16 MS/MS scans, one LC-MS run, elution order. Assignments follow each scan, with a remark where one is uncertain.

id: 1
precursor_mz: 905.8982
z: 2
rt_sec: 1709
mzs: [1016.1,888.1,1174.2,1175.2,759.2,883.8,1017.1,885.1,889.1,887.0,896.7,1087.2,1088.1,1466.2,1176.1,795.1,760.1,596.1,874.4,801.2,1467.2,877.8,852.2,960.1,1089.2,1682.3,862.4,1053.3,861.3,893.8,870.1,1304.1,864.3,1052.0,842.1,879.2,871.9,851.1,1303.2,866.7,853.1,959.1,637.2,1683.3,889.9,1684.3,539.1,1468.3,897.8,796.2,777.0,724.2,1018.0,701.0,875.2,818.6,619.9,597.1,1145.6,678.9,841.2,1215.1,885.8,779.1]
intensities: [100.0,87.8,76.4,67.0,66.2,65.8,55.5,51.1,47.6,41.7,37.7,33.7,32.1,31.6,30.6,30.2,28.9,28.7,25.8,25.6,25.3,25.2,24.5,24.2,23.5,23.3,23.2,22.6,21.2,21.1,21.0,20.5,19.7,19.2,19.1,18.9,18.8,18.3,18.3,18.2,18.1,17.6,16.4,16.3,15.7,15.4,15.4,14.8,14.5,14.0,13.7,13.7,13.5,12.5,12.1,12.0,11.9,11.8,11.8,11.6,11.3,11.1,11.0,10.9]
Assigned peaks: y5 at 539.1, y6 at 596.1, y7 at 759.2, y8 at 888.1, y9 at 959.1, y10 at 1016.1, y11 at 1087.2, y12 at 1174.2, y13 at 1303.2, y14 at 1466.2, y16 at 1682.3, b5 at 637.2, b6 at 724.2, b7 at 795.1, b8 at 852.2, b10 at 1052.0, b11 at 1215.1, y8-H2O at 870.1, b5-NH3 at 619.9, b7-H2O at 777.0, parent-H2O++ at 896.7, y6 13C at 597.1, y7 13C at 760.1, b7 13C at 796.2, y8 13C at 889.1, y10 13C at 1017.1, y12 13C at 1175.2, y14 13C at 1467.2, y16 13C at 1683.3
Best match: KSEYESAGAEYGSGYGR (firm)
Elemental formula: C77H111N21O30
Mass error: +0.7 ppm
Bonds covered: 11 of 16
Observed mass: 1809.782 Da

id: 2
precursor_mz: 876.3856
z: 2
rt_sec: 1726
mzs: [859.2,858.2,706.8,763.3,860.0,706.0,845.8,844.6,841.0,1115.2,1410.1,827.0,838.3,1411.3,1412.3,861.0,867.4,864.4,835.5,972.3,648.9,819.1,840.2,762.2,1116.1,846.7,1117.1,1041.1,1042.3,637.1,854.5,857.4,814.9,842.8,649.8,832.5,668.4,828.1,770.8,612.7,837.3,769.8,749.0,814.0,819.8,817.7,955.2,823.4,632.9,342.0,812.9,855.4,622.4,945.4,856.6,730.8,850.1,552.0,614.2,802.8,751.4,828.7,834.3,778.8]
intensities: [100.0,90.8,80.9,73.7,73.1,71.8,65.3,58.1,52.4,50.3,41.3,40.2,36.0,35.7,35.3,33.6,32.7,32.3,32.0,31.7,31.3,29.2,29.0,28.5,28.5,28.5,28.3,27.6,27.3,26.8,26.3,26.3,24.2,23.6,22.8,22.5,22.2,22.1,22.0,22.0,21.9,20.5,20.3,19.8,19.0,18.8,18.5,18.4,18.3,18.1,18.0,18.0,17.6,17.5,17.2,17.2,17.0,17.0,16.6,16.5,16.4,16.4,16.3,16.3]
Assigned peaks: y9 at 1115.2, y12++ at 706.0, y13++ at 763.3, y14++ at 827.0, b3 at 342.0, parent-H2O++ at 867.4, y9 13C at 1116.1
Best match: VQNPVVEM(ox)DGDEM(ox)TR (good)
Elemental formula: C69H114N20O29S2
Mass error: +3.7 ppm
Bonds covered: 4 of 14
Observed mass: 1750.757 Da

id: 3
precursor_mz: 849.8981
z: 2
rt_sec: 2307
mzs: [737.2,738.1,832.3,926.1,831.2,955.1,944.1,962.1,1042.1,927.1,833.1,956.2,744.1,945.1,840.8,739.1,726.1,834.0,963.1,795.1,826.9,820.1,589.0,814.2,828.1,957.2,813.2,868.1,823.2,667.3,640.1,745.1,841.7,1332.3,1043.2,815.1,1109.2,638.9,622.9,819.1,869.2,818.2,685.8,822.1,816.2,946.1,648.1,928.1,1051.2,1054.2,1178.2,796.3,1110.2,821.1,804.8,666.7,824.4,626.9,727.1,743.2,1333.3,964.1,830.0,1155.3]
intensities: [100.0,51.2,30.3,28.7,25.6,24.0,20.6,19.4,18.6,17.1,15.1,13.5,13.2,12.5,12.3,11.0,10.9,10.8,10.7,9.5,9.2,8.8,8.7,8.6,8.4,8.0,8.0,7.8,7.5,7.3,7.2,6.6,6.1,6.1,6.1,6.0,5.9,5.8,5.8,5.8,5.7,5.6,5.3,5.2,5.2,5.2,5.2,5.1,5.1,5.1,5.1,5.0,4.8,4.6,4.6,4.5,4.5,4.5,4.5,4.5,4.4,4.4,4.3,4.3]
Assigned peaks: y6 at 640.1, y7 at 737.2, y9 at 955.1, b7 at 744.1, b8 at 831.2, b9 at 962.1, b7-H2O at 726.1, b8-H2O at 813.2, parent-H2O++ at 840.8, y7 13C at 738.1, b7 13C at 745.1, y9 13C at 956.2, b9 13C at 963.1
Best match: VDEAETVSMPPPPSDK (good)
Elemental formula: C72H115N17O28S
Mass error: -0.1 ppm
Bonds covered: 4 of 15
Observed mass: 1697.782 Da

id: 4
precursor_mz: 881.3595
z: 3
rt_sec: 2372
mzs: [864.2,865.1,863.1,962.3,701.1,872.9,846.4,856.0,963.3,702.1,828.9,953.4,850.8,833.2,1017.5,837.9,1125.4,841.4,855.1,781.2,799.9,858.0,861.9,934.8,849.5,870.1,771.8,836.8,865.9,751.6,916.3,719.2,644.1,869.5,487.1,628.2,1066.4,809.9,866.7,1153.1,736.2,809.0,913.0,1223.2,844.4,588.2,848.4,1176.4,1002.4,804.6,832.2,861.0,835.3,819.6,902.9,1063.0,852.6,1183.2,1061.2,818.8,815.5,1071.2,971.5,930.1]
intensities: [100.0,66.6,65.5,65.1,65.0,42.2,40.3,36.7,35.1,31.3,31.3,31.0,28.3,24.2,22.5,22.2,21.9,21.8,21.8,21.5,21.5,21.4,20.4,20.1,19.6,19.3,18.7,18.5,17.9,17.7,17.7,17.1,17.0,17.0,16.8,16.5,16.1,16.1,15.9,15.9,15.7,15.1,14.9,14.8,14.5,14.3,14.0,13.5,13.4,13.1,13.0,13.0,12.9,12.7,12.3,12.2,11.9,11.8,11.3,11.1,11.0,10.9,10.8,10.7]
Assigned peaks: y9 at 701.1, y18++ at 781.2, y20++ at 837.9, b17++ at 815.5, b21++ at 971.5, y11-H2O at 841.4, b21-H2O++ at 962.3, y9 13C at 702.1
Best match: MYQGGAGGDMGGAMDDDGPSAGGASGAGPK (good)
Elemental formula: C104H160N32O43S3
Mass error: +3.3 ppm
Bonds covered: 4 of 29
Observed mass: 2641.057 Da

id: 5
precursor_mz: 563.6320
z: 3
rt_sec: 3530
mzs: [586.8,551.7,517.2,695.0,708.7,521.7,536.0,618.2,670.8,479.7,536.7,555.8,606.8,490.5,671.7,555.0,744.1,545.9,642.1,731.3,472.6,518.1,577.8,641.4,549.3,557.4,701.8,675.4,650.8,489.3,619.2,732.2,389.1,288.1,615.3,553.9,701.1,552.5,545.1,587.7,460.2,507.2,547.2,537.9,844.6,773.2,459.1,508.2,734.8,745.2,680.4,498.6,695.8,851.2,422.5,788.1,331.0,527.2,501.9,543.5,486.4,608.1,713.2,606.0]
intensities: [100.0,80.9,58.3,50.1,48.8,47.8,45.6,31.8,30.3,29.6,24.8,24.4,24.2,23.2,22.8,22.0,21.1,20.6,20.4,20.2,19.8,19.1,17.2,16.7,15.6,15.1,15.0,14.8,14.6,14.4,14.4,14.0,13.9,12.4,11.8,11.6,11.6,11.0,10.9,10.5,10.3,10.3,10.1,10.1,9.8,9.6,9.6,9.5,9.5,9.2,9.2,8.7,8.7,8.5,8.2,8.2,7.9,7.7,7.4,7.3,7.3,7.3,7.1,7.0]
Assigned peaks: y2 at 288.1, y3 at 389.1, y4 at 460.2, y5 at 517.2, y6 at 618.2, y7 at 731.3, y15++ at 744.1, b3 at 331.0, b5 at 459.1, b10++ at 479.7, b11++ at 536.0, b12++ at 586.8, b13++ at 615.3, b14++ at 650.8, b11-H2O++ at 527.2, y5 13C at 518.1, y6 13C at 619.2
Best match: DSQGADTAVLLTGATIR (firm)
Elemental formula: C70H121N21O27
Mass error: +0.1 ppm
Bonds covered: 9 of 16
Observed mass: 1687.874 Da

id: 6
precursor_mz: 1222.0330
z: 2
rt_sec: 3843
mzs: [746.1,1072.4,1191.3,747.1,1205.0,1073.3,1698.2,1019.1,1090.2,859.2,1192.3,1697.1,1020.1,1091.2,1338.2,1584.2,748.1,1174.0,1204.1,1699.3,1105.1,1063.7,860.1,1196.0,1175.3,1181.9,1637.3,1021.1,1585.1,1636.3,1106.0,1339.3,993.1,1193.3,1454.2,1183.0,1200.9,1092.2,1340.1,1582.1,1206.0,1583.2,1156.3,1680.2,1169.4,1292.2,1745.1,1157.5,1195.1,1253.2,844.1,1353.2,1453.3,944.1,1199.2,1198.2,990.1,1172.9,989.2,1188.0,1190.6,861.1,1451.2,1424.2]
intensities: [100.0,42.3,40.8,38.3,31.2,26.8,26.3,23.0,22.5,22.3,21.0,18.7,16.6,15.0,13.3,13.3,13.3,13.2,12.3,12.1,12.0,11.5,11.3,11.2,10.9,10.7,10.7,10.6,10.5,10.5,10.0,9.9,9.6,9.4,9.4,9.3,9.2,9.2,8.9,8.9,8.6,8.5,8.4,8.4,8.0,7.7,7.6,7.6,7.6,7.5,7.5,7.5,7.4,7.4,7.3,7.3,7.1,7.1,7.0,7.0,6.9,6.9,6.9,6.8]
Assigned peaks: y6 at 746.1, y7 at 859.2, y8 at 1019.1, y9 at 1090.2, y10 at 1191.3, y11 at 1338.2, y12 at 1453.3, y18++ at 1072.4, b9 at 990.1, b10 at 1105.1, b12 at 1353.2, b13 at 1424.2, b14 at 1584.2, b8-NH3 at 844.1, y6 13C at 747.1, y7 13C at 860.1, y8 13C at 1020.1, y9 13C at 1091.2, b10 13C at 1106.0, y10 13C at 1192.3, y11 13C at 1339.3, b14 13C at 1585.1
Best match: LGEPAETYEDFTAC(cam)LPANEC(cam)R (good)
Elemental formula: C103H155N27O38S2
Mass error: +1.9 ppm
Bonds covered: 8 of 20
Observed mass: 2442.051 Da

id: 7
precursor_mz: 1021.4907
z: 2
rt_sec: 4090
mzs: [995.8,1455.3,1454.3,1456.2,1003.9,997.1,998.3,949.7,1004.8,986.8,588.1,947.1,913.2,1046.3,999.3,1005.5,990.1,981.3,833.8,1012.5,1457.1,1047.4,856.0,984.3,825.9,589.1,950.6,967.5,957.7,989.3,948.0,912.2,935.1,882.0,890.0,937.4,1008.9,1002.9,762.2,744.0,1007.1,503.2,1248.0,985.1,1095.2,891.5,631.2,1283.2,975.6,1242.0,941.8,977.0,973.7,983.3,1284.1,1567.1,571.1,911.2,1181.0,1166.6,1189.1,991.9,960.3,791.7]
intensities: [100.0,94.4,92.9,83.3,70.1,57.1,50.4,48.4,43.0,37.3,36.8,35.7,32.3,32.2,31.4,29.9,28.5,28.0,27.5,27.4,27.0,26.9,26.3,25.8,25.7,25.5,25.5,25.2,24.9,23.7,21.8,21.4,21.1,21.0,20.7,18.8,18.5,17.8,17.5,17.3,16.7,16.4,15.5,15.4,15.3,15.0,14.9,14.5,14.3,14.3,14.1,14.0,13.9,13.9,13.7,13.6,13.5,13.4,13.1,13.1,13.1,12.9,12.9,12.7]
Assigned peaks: y4 at 503.2, y5 at 631.2, y6 at 762.2, y9 at 1095.2, y12 at 1454.3, y13++ at 791.7, y14++ at 856.0, y15++ at 912.2, b5 at 588.1, b8 at 947.1, b9 at 1046.3, b5-NH3 at 571.1, parent-H2O++ at 1012.5, b8 13C at 948.0, b9 13C at 1047.4, y12 13C at 1455.3
Best match: AFLQQPDFVSM(ox)MQDIQK (good) / AFLQQPDFVSMM(ox)QDIQK (speculative)
Elemental formula: C90H140N22O28S2
Mass error: +1.0 ppm
Bonds covered: 9 of 16
Observed mass: 2040.967 Da

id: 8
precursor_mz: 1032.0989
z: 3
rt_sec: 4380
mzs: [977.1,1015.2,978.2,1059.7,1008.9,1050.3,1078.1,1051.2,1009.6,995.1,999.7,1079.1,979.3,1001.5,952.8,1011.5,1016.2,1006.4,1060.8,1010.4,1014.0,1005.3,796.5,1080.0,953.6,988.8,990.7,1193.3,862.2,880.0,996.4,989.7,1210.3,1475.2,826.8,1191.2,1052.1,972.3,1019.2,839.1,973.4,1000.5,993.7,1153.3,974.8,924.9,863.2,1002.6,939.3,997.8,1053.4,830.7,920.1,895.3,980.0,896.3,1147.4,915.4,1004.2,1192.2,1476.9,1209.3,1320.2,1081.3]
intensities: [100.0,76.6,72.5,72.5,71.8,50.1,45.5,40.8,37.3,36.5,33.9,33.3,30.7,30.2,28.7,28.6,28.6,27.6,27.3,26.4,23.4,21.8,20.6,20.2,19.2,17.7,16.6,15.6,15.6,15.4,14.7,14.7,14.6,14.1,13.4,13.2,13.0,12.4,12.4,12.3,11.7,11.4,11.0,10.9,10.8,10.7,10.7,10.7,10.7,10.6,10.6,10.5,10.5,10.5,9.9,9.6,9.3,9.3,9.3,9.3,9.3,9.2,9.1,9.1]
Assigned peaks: b16++ at 1008.9, b17++ at 1059.7
Best match: M(ox)SLWYEHMGM(ox)LDDDFLTPESEEC(cam)VK (speculative) / MSLWYEHM(ox)GM(ox)LDDDFLTPESEEC(cam)VK (speculative) / M(ox)SLWYEHM(ox)GMLDDDFLTPESEEC(cam)VK (speculative)
Observed mass: 3093.275 Da

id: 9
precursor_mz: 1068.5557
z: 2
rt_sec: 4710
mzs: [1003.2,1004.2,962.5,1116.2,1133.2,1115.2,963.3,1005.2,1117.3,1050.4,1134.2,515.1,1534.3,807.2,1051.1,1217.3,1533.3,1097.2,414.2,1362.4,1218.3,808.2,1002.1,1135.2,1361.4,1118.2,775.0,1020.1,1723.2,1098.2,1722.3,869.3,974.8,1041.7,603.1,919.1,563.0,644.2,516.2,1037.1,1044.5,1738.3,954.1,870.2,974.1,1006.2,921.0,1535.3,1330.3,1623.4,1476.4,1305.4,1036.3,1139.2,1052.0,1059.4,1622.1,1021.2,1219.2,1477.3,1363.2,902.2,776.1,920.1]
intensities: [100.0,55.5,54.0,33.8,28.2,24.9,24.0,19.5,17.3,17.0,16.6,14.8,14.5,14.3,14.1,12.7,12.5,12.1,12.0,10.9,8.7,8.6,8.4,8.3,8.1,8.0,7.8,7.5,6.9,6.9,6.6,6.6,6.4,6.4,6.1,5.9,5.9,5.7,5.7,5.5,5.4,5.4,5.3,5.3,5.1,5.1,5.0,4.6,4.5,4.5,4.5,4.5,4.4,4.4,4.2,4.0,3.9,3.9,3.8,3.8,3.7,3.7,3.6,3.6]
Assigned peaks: y4 at 414.2, y5 at 515.1, y6 at 644.2, y7 at 807.2, y9 at 1003.2, y10 at 1116.2, y11 at 1217.3, y13 at 1361.4, y14 at 1476.4, y15 at 1533.3, y17++ at 869.3, y18++ at 962.5, b5 at 603.1, b7 at 775.0, b9 at 919.1, b10 at 1020.1, b11 at 1133.2, b10-H2O at 1002.1, b11-H2O at 1115.2, parent-H2O++ at 1059.4, y5 13C at 516.2, b7 13C at 776.1, y7 13C at 808.2, b9 13C at 920.1, y9 13C at 1004.2, b10 13C at 1021.2, y10 13C at 1117.3, b11 13C at 1134.2, y11 13C at 1218.3, y14 13C at 1477.3, y15 13C at 1534.3
Best match: VIWGFGDGSTLPVYETPIGK (firm)
Elemental formula: C101H150N22O29
Mass error: +1.4 ppm
Bonds covered: 12 of 19
Observed mass: 2135.097 Da

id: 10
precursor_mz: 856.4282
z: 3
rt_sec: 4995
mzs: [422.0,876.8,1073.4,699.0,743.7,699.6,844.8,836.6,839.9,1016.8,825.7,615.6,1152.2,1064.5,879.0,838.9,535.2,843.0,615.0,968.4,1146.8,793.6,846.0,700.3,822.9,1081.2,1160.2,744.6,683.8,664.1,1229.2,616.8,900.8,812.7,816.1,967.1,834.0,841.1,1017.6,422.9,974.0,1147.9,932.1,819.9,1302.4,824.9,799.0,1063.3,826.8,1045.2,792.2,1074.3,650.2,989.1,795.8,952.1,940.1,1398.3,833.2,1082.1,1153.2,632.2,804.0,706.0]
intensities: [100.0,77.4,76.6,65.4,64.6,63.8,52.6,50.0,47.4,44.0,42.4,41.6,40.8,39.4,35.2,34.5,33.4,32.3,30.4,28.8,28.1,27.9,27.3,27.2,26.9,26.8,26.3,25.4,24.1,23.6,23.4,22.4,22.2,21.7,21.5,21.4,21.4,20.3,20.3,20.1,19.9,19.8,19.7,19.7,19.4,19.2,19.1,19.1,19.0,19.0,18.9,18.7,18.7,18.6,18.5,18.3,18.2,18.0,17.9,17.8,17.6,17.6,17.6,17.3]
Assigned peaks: y3 at 422.0, y4 at 535.2, y5 at 664.1, y6 at 792.2, y7 at 879.0, y9 at 1081.2, y10 at 1152.2, y18++ at 940.1, y19++ at 968.4, b5 at 632.2, b9 at 974.0, b10 at 1045.2, b12++ at 615.6, b15++ at 743.7, b17++ at 844.8, b19++ at 952.1, b20++ at 1016.8, b21++ at 1073.4, y9-H2O at 1063.3, b21-H2O++ at 1064.5, b22++ or y22++ at 1146.8, y3 13C at 422.9, y9 13C at 1082.1, y10 13C at 1153.2
Best match: QM(ox)VQEGALTALASVADSSQELFQK (firm)
Elemental formula: C109H179N29O40S
Mass error: +1.7 ppm
Bonds covered: 12 of 23
Observed mass: 2566.263 Da

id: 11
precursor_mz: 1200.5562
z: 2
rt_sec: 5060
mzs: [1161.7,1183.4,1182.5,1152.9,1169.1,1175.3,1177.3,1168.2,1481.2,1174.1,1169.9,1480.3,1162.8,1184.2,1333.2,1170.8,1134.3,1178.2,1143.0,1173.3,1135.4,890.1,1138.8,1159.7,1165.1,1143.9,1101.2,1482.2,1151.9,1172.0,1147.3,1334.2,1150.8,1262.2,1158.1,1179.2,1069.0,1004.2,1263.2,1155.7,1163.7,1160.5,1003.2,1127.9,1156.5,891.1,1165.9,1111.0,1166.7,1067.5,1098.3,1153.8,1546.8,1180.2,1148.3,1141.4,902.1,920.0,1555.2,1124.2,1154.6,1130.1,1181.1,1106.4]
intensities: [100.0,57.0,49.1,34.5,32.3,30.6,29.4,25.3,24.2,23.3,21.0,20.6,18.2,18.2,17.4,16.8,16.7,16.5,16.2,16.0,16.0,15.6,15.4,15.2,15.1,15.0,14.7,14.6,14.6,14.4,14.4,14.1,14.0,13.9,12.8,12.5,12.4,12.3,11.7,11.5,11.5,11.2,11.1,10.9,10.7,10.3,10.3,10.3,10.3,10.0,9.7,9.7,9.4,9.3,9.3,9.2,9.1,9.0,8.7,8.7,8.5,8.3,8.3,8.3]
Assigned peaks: y8 at 890.1, y9 at 1003.2, y10 at 1134.3, y11 at 1262.2, y12 at 1333.2, y13 at 1480.3, b10 at 920.0, b10-H2O at 902.1, y8 13C at 891.1, y11 13C at 1263.2, y12 13C at 1334.2
Best match: SLGSTGGM(ox)NVFAQMIEEADGLEK (good)
Elemental formula: C100H162N26O38S2
Mass error: -0.3 ppm
Bonds covered: 6 of 22
Observed mass: 2399.098 Da

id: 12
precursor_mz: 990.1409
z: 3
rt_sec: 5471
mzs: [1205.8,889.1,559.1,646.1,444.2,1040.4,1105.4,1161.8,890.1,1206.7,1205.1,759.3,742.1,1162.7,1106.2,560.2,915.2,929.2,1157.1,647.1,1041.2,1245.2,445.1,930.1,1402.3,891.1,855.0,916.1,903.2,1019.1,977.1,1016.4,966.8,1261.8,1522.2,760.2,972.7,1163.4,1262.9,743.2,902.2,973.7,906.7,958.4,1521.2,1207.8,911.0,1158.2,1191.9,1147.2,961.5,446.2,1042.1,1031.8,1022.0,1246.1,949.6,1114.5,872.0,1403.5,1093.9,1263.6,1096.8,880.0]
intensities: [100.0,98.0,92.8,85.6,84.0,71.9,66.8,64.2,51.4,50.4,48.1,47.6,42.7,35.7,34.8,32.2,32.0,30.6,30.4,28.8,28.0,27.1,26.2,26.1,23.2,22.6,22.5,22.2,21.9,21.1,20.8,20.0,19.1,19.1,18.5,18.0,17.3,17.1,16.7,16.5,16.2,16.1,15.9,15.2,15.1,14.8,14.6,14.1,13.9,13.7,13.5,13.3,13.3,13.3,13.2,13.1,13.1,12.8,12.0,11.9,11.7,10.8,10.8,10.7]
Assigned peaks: y4 at 444.2, y5 at 559.1, y6 at 646.1, y7 at 759.3, y9 at 929.2, y10 at 1016.4, y11 at 1147.2, y17++ at 906.7, y20++ at 1040.4, y25++ at 1261.8, b9 at 742.1, b10 at 889.1, b13 at 1157.1, b20++ at 977.1, b23++ at 1105.4, b24++ at 1161.8, b25++ at 1205.8, b19-H2O++ at 902.2, y4 13C at 445.1, y5 13C at 560.2, y6 13C at 647.1, b9 13C at 743.2, y7 13C at 760.2, b10 13C at 890.1, b13 13C at 1158.2
Best match: TASGEPGAAFPGNPFDFSAMSGLLSDPSIK (good)
Elemental formula: C132H198N32O44S
Mass error: +1.6 ppm
Bonds covered: 11 of 29
Observed mass: 2967.401 Da

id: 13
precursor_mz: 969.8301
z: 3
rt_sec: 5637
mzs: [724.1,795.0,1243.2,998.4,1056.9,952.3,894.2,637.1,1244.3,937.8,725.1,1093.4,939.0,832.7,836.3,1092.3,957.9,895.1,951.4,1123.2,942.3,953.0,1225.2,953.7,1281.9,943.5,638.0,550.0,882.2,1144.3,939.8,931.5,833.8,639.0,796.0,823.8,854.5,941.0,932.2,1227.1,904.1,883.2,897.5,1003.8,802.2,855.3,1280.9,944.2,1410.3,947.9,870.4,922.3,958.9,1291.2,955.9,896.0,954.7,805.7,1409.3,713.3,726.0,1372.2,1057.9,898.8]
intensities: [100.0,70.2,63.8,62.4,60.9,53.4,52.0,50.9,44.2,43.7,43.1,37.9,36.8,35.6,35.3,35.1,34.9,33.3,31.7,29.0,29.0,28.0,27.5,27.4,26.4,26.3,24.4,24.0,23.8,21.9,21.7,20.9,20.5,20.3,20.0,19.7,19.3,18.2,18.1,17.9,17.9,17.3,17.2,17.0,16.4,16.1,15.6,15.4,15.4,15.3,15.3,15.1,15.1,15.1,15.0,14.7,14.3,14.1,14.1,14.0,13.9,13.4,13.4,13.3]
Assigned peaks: y4 at 550.0, y5 at 637.1, y6 at 724.1, y7 at 795.0, y8 at 894.2, y11 at 1123.2, y17++ at 832.7, y18++ at 882.2, b9 at 802.2, b13 at 1144.3, b14 at 1243.2, b19++ at 836.3, b24++ at 1056.9, b25++ at 1092.3, b10-H2O at 855.3, b23-H2O++ at 998.4, b28-H2O++ at 1227.1, y5 13C at 638.0, y6 13C at 725.1, y7 13C at 796.0, y8 13C at 895.1, b14 13C at 1244.3
Best match: SAGITSDVAASALVGASNVLGTAVASSLM(ox)DR (good)
Elemental formula: C120H207N35O46S
Mass error: +1.0 ppm
Bonds covered: 10 of 30
Observed mass: 2906.468 Da

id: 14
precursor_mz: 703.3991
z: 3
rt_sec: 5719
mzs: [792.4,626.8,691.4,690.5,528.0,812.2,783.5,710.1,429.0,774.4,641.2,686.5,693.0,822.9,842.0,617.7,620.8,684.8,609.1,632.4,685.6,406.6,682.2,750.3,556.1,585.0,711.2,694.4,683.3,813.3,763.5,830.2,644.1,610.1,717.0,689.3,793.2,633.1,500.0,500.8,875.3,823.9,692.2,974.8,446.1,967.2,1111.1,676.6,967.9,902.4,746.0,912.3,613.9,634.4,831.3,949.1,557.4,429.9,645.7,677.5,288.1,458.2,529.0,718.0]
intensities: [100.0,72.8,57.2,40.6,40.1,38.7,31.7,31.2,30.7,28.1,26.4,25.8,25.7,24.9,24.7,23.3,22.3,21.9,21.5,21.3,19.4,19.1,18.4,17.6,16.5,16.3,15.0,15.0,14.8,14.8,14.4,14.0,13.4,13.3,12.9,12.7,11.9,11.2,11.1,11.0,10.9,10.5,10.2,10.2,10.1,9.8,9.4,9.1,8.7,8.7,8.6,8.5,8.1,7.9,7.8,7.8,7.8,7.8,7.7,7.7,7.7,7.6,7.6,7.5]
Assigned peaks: y2 at 288.1, y4 at 446.1, y6 at 710.1, b14++ at 750.3, b16++ at 875.3, b18++ at 967.9, b12-H2O++ at 634.4, y10++ or b10++ at 556.1, y6 13C at 711.2
Best match: VLPM(ox)FLLPALSSLTYSAIR (good)
Elemental formula: C99H162N22O26S
Mass error: +0.2 ppm
Bonds covered: 6 of 18
Observed mass: 2107.175 Da

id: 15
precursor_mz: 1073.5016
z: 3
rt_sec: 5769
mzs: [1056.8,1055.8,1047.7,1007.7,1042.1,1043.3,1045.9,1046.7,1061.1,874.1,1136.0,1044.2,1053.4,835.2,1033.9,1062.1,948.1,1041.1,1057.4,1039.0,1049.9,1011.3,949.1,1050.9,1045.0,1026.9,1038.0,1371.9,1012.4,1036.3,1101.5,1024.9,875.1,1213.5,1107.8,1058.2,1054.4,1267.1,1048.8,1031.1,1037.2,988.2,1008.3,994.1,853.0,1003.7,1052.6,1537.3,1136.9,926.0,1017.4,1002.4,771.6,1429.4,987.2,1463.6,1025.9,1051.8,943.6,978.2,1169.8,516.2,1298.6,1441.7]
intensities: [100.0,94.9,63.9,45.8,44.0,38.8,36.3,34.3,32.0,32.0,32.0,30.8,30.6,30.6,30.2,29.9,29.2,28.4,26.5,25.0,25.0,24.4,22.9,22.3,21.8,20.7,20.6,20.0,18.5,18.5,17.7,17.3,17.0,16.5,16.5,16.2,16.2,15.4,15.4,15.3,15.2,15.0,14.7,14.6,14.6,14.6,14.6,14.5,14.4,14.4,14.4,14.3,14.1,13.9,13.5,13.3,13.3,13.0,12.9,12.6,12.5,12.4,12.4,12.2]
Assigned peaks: y4 at 516.2, y8 at 874.1, y9 at 987.2, y21++ at 1136.0, y25++ at 1371.9, y26++ at 1429.4, b7 at 835.2, b8 at 948.1, b9 at 1061.1, b27-H2O++ at 1463.6, y8 13C at 875.1
Best match: (ac)-ATM(ox)NPFDLLGDNDNDDPSQLIESAAQLQK (good)
Elemental formula: C135H212N36O53S
Mass error: +3.4 ppm
Bonds covered: 8 of 28
Observed mass: 3217.483 Da

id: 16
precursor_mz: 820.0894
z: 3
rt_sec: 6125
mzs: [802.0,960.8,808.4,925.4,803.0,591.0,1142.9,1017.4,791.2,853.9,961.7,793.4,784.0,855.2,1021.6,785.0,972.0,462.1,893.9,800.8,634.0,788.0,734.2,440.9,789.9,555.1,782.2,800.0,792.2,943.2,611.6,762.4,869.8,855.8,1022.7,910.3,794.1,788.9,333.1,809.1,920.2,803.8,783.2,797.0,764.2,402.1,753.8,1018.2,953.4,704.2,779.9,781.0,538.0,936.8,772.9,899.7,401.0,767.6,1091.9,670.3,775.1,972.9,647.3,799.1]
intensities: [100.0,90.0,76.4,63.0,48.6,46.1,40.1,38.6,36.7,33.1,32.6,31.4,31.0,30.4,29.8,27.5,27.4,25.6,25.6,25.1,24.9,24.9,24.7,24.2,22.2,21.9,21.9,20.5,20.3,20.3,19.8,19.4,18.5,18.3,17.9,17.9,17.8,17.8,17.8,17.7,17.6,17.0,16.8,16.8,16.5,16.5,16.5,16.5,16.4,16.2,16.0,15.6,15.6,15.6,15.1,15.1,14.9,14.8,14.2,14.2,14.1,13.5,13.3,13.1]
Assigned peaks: y3 at 333.1, y4 at 462.1, y5 at 591.0, y6 at 704.2, y7 at 791.2, y8 at 920.2, b5 at 555.1, b8 at 782.2, b14++ at 734.2, b21++ at 1091.9, b22++ at 1142.9, b18-H2O++ at 925.4, b8-H2O or y14-H2O++ at 764.2, y7 13C at 792.2
Best match: QLVDVVGAMLQIAEAESLEEGTR (tentative) / QLIDVVGAMLQVAEAESLEEGTR (speculative)
Observed mass: 2457.246 Da

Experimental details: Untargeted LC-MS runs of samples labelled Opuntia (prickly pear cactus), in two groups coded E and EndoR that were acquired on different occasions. Proteins were proteolysed with trypsin. Dissociation method: CID. The fragment scans are low resolution (about ±0.5 m/z).